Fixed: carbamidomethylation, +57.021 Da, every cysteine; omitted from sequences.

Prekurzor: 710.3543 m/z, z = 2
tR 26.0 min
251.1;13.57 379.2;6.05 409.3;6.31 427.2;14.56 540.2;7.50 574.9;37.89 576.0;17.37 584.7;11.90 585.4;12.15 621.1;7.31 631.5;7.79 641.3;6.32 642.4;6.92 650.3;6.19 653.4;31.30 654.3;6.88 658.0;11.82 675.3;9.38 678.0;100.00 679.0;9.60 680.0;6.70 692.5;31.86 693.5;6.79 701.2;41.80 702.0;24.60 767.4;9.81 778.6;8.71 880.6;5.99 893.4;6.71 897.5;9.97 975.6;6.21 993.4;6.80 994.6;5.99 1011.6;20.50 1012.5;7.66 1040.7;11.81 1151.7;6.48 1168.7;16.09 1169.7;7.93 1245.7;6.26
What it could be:
1. ASLHNEDLIHDR (prob. 99%)
Modified residues: none
Cleavages seen: 8 of 11
Protein: DNA ligase (ligA, A6QID2)
Neutral mass: 1418.694 Da
What each peak is:
427.2	y3+
540.2	y4+
574.9	y9++
631.5	y10++
653.4	y5+
654.3	y5+ M+1
701.2	precursor-H2O++
767.4	b7+
897.5	y7+
975.6	b9-H2O+
1011.6	y8+
1012.5	y8+ M+1
1245.7	b11+

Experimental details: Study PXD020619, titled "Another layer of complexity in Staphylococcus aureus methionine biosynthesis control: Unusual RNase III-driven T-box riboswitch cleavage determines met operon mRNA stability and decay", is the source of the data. Source species: Staphylococcus aureus subsp. aureus str. Newman. Conditions of this sample: strain: Newman; material: cells; medium: chemically defined medium without methionine; treatment: methionine addition after methionine deprivation; dose: 10 mM methionine; time: 60 min after methionine addition; method: Orbitrap Elite, label-free. Protein digestion was performed with trypsin. Fragment ions were generated by CID. Fragment tolerance: 0.5 m/z.